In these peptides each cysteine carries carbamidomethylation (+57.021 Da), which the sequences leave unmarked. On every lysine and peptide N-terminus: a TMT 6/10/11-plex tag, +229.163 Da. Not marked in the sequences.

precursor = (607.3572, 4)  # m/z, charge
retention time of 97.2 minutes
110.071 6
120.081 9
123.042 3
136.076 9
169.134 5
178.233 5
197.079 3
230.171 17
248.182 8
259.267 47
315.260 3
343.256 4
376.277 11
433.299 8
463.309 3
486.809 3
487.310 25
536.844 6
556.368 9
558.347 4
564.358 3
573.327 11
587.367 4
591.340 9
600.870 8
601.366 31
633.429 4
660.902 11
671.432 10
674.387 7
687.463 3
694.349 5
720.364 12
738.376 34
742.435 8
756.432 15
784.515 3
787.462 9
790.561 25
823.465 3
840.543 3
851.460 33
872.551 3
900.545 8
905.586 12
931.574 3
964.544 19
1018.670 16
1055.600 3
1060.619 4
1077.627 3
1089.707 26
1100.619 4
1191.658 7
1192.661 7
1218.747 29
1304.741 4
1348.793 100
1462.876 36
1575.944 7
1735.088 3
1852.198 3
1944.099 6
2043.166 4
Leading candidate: IM(ox)TM(ox)LLIMEALDKGK
Conf.: firm, 99%
Other contenders: none found
Modified residues: oxidation on M2 and oxidation on M4
Chemical formula: C99[13C]12H195N20[15N]3O29S3
Monoisotopic mass: 2425.3967 Da
Precursor mass error: +1.2 ppm
Intensity explained: 50%
Bonds covered: 13 of 14
Fragment ions: whole tag = 230.17, a1 = 315.26, b1 = 343.26, y1 = 376.28, y2 = 433.30, y6-NH3^2 = 536.84, b3-H2O = 573.33, b3 = 591.34, y7-H2O^2 = 600.87, y7-NH3^2 = 601.37, b4-H2O = 720.36, b4 = 738.38, b5-CH4SO = 787.46, y3 = 790.56, a5 = 823.47, b5 = 851.46, b6-CH4SO = 900.55, y4 = 905.59, b6 = 964.54, y5 = 1018.67, b7 = 1077.63, y6 = 1089.71, y7 = 1218.75, y9 = 1462.88

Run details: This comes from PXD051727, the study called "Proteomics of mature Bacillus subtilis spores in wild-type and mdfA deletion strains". The sample was taken from Bacillus subtilis PY79. Spores lysed in 8 M urea, reduced with TCEP, alkylated with chloroacetamide, digested with LysC and trypsin, C18 desalted, TMT10plex labelled, high-pH reversed-phase fractionated into 8 fractions; nano-UPLC C18 with Orbitrap Fusion Lumos HCD data-dependent acquisition. Recorded for this sample: strain: PY79; material: mature spores; extract: high pH reversed-phase peptide fraction; fraction: 7. The digesting enzyme was trypsin.